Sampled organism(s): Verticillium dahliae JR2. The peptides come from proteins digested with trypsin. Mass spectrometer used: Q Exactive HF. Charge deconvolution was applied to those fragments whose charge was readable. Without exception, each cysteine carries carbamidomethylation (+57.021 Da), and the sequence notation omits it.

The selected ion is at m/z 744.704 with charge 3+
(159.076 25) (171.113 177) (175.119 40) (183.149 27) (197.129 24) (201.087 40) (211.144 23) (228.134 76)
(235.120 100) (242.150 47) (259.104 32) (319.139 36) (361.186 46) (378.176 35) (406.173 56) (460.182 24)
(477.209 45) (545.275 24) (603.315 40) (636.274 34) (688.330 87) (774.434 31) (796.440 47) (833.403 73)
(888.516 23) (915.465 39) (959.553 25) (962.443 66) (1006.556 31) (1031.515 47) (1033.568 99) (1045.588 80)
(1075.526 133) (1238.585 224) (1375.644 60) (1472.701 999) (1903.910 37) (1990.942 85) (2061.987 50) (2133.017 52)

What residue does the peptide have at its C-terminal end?
Arginine (R)

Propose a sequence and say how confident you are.
VAASGNFIPHYLETEIEGER
Assignment confidence: secure, 99%
Could also be: -

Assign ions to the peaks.
175.119 y(1), 361.186 y(3), 603.315 y(5), 833.403 y(7), 962.443 y(8), 1075.526 y(9), 1238.585 y(10), 1375.644 y(11), 688.330 y(11)^2, 1472.701 y(12), 1903.910 y(16), 1990.942 y(17), 2061.987 y(18), 1031.515 y(18)^2, 2133.017 y(19), 171.113 b(2), 242.150 b(3), 159.076 AS internal, 183.149 IP-CO internal, 211.144 IP internal, 235.120 PH internal, 259.104 SGN internal, 319.139 GNF internal, 406.173 SGNF internal

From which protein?
Septin-type G domain-containing protein (BJF96_g9826, A0AA45AHI8), residues 202 to 221; number of other genes with the same peptide: 1.

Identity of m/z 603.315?
mz=603.315; ion=y(5); description=the last 5 residues (IEGER), charge 1+